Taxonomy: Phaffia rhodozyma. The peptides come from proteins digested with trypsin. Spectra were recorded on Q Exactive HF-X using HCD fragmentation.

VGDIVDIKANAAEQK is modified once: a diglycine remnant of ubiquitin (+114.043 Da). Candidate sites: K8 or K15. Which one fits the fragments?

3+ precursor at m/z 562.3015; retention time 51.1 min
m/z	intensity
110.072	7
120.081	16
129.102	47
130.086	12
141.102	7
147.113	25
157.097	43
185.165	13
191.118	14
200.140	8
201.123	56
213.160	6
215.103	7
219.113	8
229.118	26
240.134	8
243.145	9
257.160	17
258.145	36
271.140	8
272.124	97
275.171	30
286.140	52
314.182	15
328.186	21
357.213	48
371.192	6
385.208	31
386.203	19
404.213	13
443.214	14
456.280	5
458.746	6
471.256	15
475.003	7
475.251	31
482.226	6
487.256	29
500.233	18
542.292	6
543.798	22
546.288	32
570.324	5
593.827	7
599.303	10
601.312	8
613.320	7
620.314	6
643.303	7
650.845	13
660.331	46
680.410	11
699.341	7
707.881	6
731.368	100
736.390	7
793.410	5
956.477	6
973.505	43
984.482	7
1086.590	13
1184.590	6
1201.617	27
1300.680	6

The peptide is VGDIVDIK(+114.04)ANAAEQK; the site is K8. Checked against y_4 at 475.251, y_5 at 546.288 and y_7 at 731.368: K8 fits, no fit for K15.

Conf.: 99%
Peak assignments: 147.113 is y_1, 275.171 is y_2, 404.213 is y_3, 475.251 is y_4, 546.288 is y_5, 660.331 is y_6, 731.368 is y_7, 973.505 is y_8, 487.256 is y_8(2+), 1086.590 is y_9, 543.798 is y_9(2+), 1201.617 is y_10, 601.312 is y_10(2+), 1300.680 is y_11, 650.845 is y_11(2+), 793.410 is y_14(2+), 157.097 is b_2, 272.124 is b_3, 385.208 is b_4, 599.303 is b_6, 130.086 is y_1-NH3, 257.160 is y_2-H2O, 258.145 is y_2-NH3, 386.203 is y_3-H2O, 643.303 is y_6-NH3, 956.477 is y_8-NH3, 1184.590 is y_10-NH3, 129.102 is a_2, 357.213 is a_4, 185.165 is int IV-CO, 201.123 is int DI-CO, 213.160 is int IV, 215.103 is int VD, 229.118 is int DI, 286.140 is int GDI, 314.182 is int K(+114.04)A, 328.186 is int DIV, 443.214 is int DIVD, 471.256 is int DIK(+114.04), 542.292 is int DIK(+114.04)A, 570.324 is int VDIK(+114.04)